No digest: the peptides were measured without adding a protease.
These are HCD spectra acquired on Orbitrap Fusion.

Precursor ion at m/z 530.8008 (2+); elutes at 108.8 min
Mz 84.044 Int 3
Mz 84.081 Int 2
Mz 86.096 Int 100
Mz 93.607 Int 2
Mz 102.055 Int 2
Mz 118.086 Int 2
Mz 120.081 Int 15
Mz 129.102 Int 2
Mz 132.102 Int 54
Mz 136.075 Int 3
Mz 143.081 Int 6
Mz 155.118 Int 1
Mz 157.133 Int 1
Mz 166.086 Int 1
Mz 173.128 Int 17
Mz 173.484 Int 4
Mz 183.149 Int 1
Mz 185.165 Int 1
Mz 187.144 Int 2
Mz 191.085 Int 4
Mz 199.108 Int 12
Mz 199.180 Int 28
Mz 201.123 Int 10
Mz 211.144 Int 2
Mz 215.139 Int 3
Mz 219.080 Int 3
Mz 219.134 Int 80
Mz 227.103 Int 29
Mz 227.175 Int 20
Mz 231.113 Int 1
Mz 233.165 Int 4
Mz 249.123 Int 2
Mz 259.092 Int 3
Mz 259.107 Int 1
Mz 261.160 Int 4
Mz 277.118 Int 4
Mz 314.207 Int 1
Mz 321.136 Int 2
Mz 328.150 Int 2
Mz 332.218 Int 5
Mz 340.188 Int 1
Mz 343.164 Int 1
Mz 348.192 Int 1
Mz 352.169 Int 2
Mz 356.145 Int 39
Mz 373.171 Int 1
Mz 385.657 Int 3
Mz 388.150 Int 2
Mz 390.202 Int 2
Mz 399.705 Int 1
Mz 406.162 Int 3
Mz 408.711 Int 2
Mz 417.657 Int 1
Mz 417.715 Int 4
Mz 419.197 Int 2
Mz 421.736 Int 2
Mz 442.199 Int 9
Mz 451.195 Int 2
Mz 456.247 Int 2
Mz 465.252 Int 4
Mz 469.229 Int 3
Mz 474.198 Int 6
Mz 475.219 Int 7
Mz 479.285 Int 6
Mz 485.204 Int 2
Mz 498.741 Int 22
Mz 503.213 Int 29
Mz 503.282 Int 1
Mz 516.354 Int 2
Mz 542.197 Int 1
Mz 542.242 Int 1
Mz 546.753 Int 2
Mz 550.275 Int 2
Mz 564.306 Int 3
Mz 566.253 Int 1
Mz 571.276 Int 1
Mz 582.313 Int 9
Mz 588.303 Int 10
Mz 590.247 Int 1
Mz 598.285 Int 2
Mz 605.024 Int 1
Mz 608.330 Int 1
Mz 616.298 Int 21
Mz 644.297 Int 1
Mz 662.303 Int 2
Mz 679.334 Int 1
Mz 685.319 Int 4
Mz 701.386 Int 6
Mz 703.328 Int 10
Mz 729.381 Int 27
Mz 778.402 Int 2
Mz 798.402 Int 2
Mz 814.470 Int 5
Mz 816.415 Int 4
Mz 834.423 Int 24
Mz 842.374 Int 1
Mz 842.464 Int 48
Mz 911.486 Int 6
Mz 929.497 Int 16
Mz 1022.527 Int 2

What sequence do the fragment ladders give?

Precursor record: m/z 530.8008 | charge 2+ | neutral mass 1059.587 Da.

Reading the y ions from the C-terminus, with water plus a proton (19.018) as the start:
y1 132.102: +113.084 = L/I
y2 219.134: +87.032 = S
y3 332.218: +113.084 = L/I
y4 479.285: +147.067 = F
y5 608.330: +129.045 = E
y7 834.423: +226.093 = a gap, perhaps E + P
The whole peptide (MH+) lies 226.17 above the last y ion, matching a gap consistent with L/I + L/I

Series: b; read from: N-terminus; start: a proton (1.007):
b2 227.175: +226.168 = a gap consistent with L/I + L/I
b(n) 582.313: +355.138 = an unread stretch
b(n) 729.381: +147.068 = F
b(n) 842.464: +113.083 = L/I
b(n) 929.497: +87.033 = S
MH+ minus water minus the last b ion: 113.09 = L/I

What the steps support is {226.168}{226.093}EFLSL; they leave the rest open. L = Leu or Ile.

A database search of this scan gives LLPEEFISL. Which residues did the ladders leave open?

Gap 226.168 -> LL (226.168)
Gap 226.093 -> PE (226.095)
Its calculated mass is 1059.585 Da, and the precursor gives 1059.587.

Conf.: 99%
Annotated peaks: imm(E-H2O) (84.044), imm(L/I) (86.096), imm(E) (102.055), imm(F) (120.081), y1 (132.102), internal LP-CO (183.149), internal PE-CO (199.108), a2 (199.180), y2-H2O (201.123), internal LP (211.144), y2 (219.134), internal PE (227.103), b2 (227.175), internal FI-CO (233.165), internal EF-CO (249.123), internal EE (259.092), internal EF-H2O (259.107), internal FI (261.160), internal EF (277.118), y3-H2O (314.207), y3 (332.218), internal LPE (340.188), internal FIS (348.192), internal PEE (356.145), internal EEF-H2O (388.150), internal EFI (390.202), internal EEF (406.162), internal LPEE (469.229), y4 (479.285), internal PEEF (503.213), b5-H2O (564.306), b5 (582.313), y5 (608.330), internal PEEFI (616.298), a6 (701.386), internal PEEFIS (703.328), b6 (729.381), a7 (814.470), y7-H2O (816.415), y7 (834.423), b7 (842.464), b8-H2O (911.486), b8 (929.497)